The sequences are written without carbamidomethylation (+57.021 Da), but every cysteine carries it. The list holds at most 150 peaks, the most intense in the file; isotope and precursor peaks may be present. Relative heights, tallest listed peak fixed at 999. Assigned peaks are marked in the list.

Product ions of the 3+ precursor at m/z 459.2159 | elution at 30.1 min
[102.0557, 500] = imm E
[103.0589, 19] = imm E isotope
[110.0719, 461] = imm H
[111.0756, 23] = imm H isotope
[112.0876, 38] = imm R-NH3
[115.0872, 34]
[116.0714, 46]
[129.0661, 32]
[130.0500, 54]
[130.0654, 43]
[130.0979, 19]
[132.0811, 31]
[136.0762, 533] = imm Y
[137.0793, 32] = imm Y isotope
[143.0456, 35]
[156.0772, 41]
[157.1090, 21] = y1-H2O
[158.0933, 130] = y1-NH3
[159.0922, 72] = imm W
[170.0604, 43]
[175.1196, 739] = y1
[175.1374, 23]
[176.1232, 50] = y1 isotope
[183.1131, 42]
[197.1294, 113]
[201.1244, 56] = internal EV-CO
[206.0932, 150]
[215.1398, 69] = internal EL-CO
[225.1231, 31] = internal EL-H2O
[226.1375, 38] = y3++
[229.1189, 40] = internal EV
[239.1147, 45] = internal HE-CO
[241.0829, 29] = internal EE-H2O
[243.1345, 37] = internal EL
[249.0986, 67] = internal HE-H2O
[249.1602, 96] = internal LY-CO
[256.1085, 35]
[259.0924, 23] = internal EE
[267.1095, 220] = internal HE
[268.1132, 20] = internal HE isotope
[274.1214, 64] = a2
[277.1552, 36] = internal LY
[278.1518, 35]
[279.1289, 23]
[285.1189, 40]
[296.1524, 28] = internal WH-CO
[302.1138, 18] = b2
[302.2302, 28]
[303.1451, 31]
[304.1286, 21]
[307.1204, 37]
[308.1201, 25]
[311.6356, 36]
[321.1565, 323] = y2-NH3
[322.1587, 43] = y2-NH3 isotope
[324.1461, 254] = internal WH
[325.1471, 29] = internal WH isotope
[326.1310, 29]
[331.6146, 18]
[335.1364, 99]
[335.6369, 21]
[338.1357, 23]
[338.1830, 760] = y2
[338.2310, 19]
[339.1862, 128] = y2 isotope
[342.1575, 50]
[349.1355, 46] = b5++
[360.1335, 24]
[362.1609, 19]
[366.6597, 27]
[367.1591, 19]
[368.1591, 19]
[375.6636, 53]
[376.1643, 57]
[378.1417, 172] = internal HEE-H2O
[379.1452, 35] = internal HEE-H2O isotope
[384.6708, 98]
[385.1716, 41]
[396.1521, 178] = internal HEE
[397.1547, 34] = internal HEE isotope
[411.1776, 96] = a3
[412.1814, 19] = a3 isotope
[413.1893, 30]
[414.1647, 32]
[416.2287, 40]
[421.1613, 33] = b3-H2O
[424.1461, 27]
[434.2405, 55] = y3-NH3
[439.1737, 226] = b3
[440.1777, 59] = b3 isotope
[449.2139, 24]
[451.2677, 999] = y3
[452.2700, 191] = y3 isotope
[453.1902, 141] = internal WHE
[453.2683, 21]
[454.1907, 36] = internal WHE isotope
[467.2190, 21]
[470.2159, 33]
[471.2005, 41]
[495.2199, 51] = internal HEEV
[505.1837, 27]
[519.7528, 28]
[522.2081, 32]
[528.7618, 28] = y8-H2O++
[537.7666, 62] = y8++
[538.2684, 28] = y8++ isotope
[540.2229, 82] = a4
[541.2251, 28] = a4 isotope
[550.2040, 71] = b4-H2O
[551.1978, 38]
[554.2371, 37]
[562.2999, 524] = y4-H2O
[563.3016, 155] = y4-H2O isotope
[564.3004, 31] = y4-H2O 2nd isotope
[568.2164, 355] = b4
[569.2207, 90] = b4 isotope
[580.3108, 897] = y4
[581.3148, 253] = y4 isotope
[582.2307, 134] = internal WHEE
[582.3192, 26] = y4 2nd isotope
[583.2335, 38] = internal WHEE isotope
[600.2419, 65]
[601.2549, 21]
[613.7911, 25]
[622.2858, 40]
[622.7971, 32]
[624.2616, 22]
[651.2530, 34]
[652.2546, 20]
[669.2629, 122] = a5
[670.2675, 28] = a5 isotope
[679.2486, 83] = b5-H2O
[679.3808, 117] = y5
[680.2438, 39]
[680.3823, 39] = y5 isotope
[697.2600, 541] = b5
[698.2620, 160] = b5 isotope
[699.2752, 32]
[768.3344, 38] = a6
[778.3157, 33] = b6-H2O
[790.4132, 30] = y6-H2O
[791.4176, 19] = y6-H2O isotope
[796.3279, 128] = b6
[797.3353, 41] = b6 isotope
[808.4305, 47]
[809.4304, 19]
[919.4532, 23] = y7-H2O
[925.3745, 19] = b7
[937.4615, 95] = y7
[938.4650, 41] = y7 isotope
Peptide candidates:
* N[Deamidated]WHEEVELYR, 0.98
PTMs: deamidation on N1
Chemical formula: C62H86N16O20
Share of listed intensity explained: 83%
Bonds covered: 8 of 9
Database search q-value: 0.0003
Source protein: Apolipoprotein A-I (APOA1, A0A452S0P0)

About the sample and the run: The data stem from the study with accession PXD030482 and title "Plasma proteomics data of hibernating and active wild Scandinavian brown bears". The sample material stems from Ursus arctos arctos. Recorded for this sample: material: blood plasma (EDTA); extract: 50K MWCO filter permeate. Digest: trypsin. Fragmentation by HCD; spectra measured on Q Exactive HF.